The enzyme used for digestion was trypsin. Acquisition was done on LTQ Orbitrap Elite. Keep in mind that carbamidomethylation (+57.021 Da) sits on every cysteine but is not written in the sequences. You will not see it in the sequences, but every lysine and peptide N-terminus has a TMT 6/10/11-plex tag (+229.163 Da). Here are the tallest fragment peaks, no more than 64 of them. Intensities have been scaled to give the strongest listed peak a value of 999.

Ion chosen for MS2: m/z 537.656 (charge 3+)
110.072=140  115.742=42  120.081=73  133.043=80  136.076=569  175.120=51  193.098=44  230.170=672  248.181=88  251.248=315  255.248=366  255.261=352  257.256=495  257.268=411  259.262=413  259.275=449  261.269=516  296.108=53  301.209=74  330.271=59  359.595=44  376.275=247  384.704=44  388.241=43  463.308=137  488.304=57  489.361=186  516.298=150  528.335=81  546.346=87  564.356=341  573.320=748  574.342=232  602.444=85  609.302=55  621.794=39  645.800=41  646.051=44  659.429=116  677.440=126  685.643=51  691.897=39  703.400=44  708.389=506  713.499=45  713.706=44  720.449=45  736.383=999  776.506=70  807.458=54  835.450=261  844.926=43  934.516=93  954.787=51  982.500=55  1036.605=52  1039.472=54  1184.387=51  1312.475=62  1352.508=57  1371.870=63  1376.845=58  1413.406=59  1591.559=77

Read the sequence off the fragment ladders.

The precursor sits at m/z 537.656 with charge 3+, so the neutral mass is 1609.946 Da.

y ions in order from the C-terminus, measured from water plus a proton (19.018):
y1 376.275: +357.257 = K(+229.16)
y2 463.308: +87.033 = S
y3 564.356: +101.048 = T
y4 677.440: +113.084 = L/I
y5 776.506: +99.066 = V
Last y ion to MH+: 834.45 = a gap (residues unknown)

b series from the N-terminal end, starting value H+ (1.007):
b1 301.209: +300.202 = A with the terminal +229.16
b2 388.241: +87.032 = S
b? 516.298: +128.057 = a gap, perhaps Q, or A + G
b? 573.320: +57.022 = G
b? 736.383: +163.063 = Y
b? 835.450: +99.067 = V
b? 934.516: +99.066 = V

Partial sequence: AS{128.057}GYVVLTSK. Each L may be isoleucine.

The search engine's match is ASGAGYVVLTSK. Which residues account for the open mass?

GA weighs 128.059, for the gap of 128.057.
Its calculated mass is 1609.945 Da, and the precursor gives 1609.946.

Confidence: 0.99
Marked peaks: 376.275 -> y1; 463.308 -> y2; 564.356 -> y3; 677.440 -> y4; 776.506 -> y5; 301.209 -> b1; 388.241 -> b2; 516.298 -> b4; 573.320 -> b5; 736.383 -> b6; 835.450 -> b7; 934.516 -> b8; 546.346 -> y3-H2O; 659.429 -> y4-H2O; 488.304 -> a4; 708.389 -> a6; 807.458 -> a7; 136.076 -> Imm-Y; 230.170 -> intact tag